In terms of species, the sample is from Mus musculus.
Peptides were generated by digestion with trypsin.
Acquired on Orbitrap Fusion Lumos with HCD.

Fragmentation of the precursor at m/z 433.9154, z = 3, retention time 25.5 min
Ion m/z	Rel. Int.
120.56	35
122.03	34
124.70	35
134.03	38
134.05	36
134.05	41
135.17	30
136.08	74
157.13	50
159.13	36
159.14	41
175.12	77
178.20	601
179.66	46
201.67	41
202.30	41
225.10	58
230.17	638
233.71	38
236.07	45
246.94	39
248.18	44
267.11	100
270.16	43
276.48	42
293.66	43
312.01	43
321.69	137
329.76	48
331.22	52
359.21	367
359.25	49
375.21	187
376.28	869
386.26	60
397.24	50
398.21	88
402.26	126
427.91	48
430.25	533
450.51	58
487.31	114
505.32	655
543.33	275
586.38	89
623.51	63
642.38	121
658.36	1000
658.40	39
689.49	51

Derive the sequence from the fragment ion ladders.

With m/z 433.9154 and charge 3+, the precursor has a neutral mass of 1298.724 Da.

y ladder from the C-terminus, baseline water + proton = 19.018:
y1 376.28: +357.26 = K(+229.16)
y2 505.32: +129.04 = E
y3 642.38: +137.06 = H
The gap from the last y ion to the whole peptide (MH+) is 657.35, which corresponds to a gap (residues unknown)

Reading the b ions from the N-terminus, with a proton (1.007) as the start:
b1 359.21: +358.20 = E with the terminal +229.16
b2 430.25: +71.04 = A
b3 543.33: +113.08 = L/I
b4 658.36: +115.03 = D
Taking water and the last b ion from MH+ leaves 623.36 = a gap (residues unknown)

Match = (+229.16)-EAIDHEK(+229.16), mass (calc.) = 1298.724 Da. The ladders do not distinguish L from I.

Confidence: high, 99%
Annotated peaks:
230.17 → whole tag
267.11 → internal-HE
321.69 → y3^2+
331.22 → a1
359.21 → b1
359.25 → y1-NH3
376.28 → y1
398.21 → b5^2+
402.26 → a2
427.91 → parent-H2O^3+
430.25 → b2
487.31 → y2-H2O
505.32 → y2
543.33 → b3
642.38 → y3
658.36 → b4